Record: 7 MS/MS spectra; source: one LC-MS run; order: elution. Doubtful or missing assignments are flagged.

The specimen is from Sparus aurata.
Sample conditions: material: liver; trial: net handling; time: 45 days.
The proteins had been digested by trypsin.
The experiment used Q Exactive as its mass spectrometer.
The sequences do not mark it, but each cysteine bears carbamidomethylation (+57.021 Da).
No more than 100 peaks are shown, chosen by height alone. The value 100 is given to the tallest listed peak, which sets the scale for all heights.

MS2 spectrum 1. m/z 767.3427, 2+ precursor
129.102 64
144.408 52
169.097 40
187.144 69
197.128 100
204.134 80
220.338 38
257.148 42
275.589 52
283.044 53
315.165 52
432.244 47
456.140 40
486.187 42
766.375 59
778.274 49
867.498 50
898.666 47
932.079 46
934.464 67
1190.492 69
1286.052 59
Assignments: 204.134 -> y2 +GK, 432.244 -> y4 +VE, 1190.492 -> y10, 129.102 -> y1-18, 315.165 -> y3-18, 197.128 -> b2-18, 187.144 -> a2
Interpretation: LTEDGM(+15.99)FYEVEGK [fairly confident, 90%]
Modifications: oxidation on M6
Elemental formula: C67H100N14O25S
Monoisotopic mass: 1532.6705 Da
Precursor mass error: +0.2 ppm
Intensity explained: 39%
Residues the ladder does not order: L1-E3, D4-E9, V10-E11, G12-K13

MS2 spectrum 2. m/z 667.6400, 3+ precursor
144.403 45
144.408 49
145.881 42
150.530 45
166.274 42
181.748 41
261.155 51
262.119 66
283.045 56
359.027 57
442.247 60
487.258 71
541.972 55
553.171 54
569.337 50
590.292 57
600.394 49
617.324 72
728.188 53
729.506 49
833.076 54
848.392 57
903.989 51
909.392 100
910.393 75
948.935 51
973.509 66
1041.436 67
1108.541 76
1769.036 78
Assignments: 261.155 -> y3 +GGK, 617.324 -> y7, 848.392 -> y9 +CA, 909.392 -> b8, 910.393 -> b8 13C
Interpretation: THPELTDDMLCAGDLAGGK [tentative, 60%]; or none of these [tentative, 40%]

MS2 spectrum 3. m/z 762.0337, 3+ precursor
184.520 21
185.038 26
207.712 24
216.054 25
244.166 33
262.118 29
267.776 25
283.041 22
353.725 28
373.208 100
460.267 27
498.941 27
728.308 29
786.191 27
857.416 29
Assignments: 244.166 -> y2 +KP, 373.208 -> y3 +E, 262.118 -> b2 +NF
Interpretation: NFNQTSNLTAHMRTHTGEKP [tentative, 60%]; or none of these [tentative, 40%]

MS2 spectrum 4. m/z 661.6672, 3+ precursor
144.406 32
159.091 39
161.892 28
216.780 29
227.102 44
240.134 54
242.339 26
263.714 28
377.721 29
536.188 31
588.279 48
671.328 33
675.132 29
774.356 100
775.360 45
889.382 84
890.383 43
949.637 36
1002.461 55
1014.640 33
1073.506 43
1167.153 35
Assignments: 588.279 -> y4, 774.356 -> y5 +W, 889.382 -> y6 +D, 1002.461 -> y7 +I, 1073.506 -> y8 +A, 227.102 -> int PE, 240.134 -> int PAA, 159.091 -> immonium W, 775.360 -> y5 13C, 890.383 -> y6 13C
Interpretation: LTSLPETPAAIDWSYYR [fairly confident, 90%]
Modifications: none
Elemental formula: C92H135N21O28
Monoisotopic mass: 1981.9785 Da
Precursor mass error: +0.6 ppm
Intensity explained: 60%
Residues the ladder does not order: L1-A9, S14-R17

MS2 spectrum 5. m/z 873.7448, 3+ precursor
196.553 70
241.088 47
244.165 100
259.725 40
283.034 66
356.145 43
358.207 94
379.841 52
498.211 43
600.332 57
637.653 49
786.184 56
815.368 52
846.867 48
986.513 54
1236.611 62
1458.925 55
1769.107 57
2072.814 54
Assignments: 244.165 -> y2 +PK, 358.207 -> y3 +N, 600.332 -> y5 +LE, 986.513 -> y9, 1236.611 -> y11 +SY
Interpretation: APWSMDANLM(+15.99)HISYESGILENPK [doubtful, 30%]; or APWSM(+15.99)DANLMHISYESGILENPK [doubtful, 30%]; or none of these [tentative, 40%]

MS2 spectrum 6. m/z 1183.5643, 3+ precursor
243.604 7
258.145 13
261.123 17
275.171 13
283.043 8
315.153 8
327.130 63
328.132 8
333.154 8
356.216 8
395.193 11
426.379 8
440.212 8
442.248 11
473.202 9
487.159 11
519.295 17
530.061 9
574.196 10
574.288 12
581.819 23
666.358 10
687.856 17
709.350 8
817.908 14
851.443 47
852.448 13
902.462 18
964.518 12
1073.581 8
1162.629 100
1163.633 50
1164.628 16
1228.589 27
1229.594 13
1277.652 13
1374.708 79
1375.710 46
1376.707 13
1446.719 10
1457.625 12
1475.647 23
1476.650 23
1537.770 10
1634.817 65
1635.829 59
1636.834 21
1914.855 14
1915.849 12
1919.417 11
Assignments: 275.171 -> y2 +QK, 519.295 -> y4 +MI, 666.358 -> y5 +F, 851.443 -> y7 +GQ, 964.518 -> y8 +I, 1162.629 -> y10 +PT, 581.819 -> y10(2+), 1277.652 -> y11 +D, 1374.708 -> y12 +P, 687.856 -> y12(2+), 1537.770 -> y13 +Y, 1634.817 -> y14 +P, 817.908 -> y14(2+), 258.145 -> b2 +KE, 902.462 -> b8, 1228.589 -> b10 +YY, 1475.647 -> b12 +SC, 1914.855 -> b16, 1457.625 -> b12-18, 261.123 -> int PY, 327.130 -> int PND, 333.154 -> int GQF, 440.212 -> int PNDL, 473.202 -> int PYPD, 487.159 -> int CPND, 574.196 -> int YYSC, 574.288 -> int PFSLE, 328.132 -> int PND 13C, 852.448 -> y7 13C, 1163.633 -> y10 13C, 1164.628 -> y10 13C2, 1229.594 -> b10 13C, 1375.710 -> y12 13C, 1376.707 -> y12 13C2, 1476.650 -> b12 13C, 1635.829 -> y14 13C, 1636.834 -> y14 13C2, 1915.849 -> b16 13C
Interpretation: KEPFSLEAYYSCPNDLPYPDPTIGQFMIQK [fairly confident, 90%]
Modifications: only the fixed ones
Elemental formula: C163H238N36O49S2
Monoisotopic mass: 3547.6680 Da
Precursor mass error: +0.9 ppm
Intensity explained: 90%
Residues the ladder does not order: K1-E2, P3-A8, S11-C12, P13-L16, P21-T22, G24-Q25, M27-I28, Q29-K30

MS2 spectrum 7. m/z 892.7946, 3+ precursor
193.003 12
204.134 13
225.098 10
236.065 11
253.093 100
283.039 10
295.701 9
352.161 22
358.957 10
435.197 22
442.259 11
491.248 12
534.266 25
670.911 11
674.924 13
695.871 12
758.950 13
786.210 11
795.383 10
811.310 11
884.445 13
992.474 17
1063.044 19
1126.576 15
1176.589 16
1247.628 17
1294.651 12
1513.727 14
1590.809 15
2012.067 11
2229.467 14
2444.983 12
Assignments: 204.134 -> y2 +GK, 491.248 -> y5 +ASE, 992.474 -> y10, 1176.589 -> y12 +LA, 1247.628 -> y13 +A, 1513.727 -> y15 +HE, 1063.044 -> y22(2+), 253.093 -> b2 +DH, 352.161 -> b3 +V, 435.197 -> b4-18, 534.266 -> b5-18, 225.098 -> a2
Interpretation: DHVTVIGAGVTLHEALAAADMLASEGK [fairly confident, 90%]
Modifications: none
Elemental formula: C115H190N32O39S
Monoisotopic mass: 2675.3589 Da
Precursor mass error: +1.2 ppm
Intensity explained: 55%
Residues the ladder does not order: D1-H2, T4-V5, I6-L12, H13-E14, L16-A17, A18-L22, A23-E25, G26-K27